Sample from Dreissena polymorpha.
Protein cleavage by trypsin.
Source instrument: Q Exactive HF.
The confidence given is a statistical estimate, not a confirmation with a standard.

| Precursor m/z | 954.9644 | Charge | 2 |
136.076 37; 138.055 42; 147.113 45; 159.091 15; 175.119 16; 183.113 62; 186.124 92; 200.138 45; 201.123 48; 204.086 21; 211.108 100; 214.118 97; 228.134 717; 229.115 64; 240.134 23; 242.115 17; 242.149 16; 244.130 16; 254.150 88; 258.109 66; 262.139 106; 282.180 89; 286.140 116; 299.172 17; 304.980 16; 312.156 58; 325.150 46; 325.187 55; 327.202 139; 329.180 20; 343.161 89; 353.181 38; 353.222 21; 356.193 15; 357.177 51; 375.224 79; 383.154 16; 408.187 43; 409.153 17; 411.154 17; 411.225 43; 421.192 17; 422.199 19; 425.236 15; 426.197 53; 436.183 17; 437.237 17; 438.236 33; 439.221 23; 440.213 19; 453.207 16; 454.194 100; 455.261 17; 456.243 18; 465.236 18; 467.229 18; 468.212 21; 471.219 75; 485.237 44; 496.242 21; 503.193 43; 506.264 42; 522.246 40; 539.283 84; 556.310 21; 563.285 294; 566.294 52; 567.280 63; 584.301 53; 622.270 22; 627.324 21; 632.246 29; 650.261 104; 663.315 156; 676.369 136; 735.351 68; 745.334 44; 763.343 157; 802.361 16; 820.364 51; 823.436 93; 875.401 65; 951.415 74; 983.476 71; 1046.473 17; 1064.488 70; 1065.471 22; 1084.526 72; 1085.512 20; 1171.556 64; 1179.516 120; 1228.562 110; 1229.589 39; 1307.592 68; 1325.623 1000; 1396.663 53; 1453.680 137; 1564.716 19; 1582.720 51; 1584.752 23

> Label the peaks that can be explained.
y1 +K at 147.113, y2 +D at 262.139, y3 +L at 375.224, y4 +M at 506.264, y5 +G at 563.285, y6 +I at 676.369, y7 +F at 823.436, y8 +C[Carbamidomethyl] at 983.476, y10 +ST at 1171.556, y11 +G at 1228.562, y12 +P at 1325.623, y12(2+) at 663.315, y13 +A at 1396.663, y14 +G at 1453.680, y15 +E at 1582.720, b2 +LN at 228.134, b3 +V at 327.202, b4 +E at 456.243, b6 +GA at 584.301, y2-18 at 244.130, y15-18 at 1564.716, b2-17 at 211.108, b4-18 at 438.236, b4-17 at 439.221, b5-17 at 496.242, b6-18 at 566.294, b6-17 at 567.280, a2 at 200.138, a6 at 556.310, int NV-28 at 186.124, int NV at 214.118, int PGS at 242.115, int EGA at 258.109, int VEG at 286.140, int NVE-18 at 325.150, int NVE at 343.161, int VEGA at 357.177, int TC[Carbamidomethyl]F at 409.153, int C[Carbamidomethyl]FI at 421.192, int PGSTC[Carbamidomethyl] at 503.193, int PGSTC[Carbamidomethyl]F at 650.261

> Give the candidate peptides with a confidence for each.
LNVEGAPGSTC[Carbamidomethyl]FIGMLDK
P(correct): 0.99
Next best: none in contention

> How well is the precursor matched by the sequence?
Calc. m/z 954.9633, error +1.1 ppm.

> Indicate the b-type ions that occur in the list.
b2, b3, b4 and b6.

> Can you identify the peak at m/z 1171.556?
The peak at m/z 1171.556 comes from y10, that is, the last 10 residues (STCFIGMLDK), charge 1+.

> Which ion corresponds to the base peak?
The ion y12 accounts for m/z 1325.623: the last 12 residues (PGSTCFIGMLDK), charge 1+.